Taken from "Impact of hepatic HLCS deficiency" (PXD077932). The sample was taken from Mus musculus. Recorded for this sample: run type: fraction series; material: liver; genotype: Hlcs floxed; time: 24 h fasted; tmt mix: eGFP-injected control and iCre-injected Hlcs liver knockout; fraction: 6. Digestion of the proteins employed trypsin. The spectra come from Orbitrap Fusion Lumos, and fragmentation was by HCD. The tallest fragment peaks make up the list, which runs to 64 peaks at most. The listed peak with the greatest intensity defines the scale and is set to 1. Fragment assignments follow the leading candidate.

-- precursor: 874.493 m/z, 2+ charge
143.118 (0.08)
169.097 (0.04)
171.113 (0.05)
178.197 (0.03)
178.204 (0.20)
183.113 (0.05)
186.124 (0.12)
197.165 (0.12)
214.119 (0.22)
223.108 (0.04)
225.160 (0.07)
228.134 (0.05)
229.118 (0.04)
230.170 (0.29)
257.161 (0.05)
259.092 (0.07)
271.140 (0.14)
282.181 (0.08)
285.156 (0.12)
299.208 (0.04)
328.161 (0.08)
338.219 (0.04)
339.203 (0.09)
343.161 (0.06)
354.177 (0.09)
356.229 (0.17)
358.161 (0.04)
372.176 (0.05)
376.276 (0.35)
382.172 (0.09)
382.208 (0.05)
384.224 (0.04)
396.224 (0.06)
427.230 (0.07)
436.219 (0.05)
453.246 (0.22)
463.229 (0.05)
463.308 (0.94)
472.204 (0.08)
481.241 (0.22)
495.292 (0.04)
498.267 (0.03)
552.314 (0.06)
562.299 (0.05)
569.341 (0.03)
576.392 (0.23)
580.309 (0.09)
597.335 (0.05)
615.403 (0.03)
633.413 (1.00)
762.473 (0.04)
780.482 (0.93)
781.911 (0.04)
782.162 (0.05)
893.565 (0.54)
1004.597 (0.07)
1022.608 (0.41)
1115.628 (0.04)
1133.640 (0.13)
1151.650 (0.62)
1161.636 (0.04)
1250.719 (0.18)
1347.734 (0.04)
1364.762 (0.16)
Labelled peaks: 143.118 (a2), 171.113 (b2), 186.124 (internal-VN-CO), 214.119 (internal-VN), 228.134 (b3), 229.118 (internal-VE), 230.170 (tag ion), 257.161 (a4), 259.092 (internal-EE), 271.140 (internal-GVN), 285.156 (b4), 328.161 (internal-GGVN), 343.161 (internal-NVE), 356.229 (a5), 358.161 (internal-VEE), 372.176 (internal-EEL), 376.276 (y1), 384.224 (b5), 463.308 (y2), 472.204 (internal-NVEE), 481.241 (b6-NH3), 498.267 (b6), 569.341 (a7), 576.392 (y3), 580.309 (b7-NH3), 597.335 (b7), 615.403 (y4-H2O), 633.413 (y4), 762.473 (y5-H2O), 780.482 (y5), 893.565 (y6), 1004.597 (y7-H2O), 1022.608 (y7), 1133.640 (y8-H2O), 1151.650 (y8), 1250.719 (y9), 1347.734 (y10-NH3), 1364.762 (y10)
Leading candidate: GLGGVNVEELFGISK[+229.1629]
Certainty: confident
PTMs: a TMT 6/10/11-plex tag on K15
Formula: C76[13C]4H131N18[15N]O24
Theoretical neutral mass: 1746.9719 Da
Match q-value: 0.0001
Protein: Phosphoenolpyruvate carboxykinase, cytosolic [GTP] (Pck1, Q9Z2V4)
Position in protein: 568-582
Order not shown by the fragments: G1-L2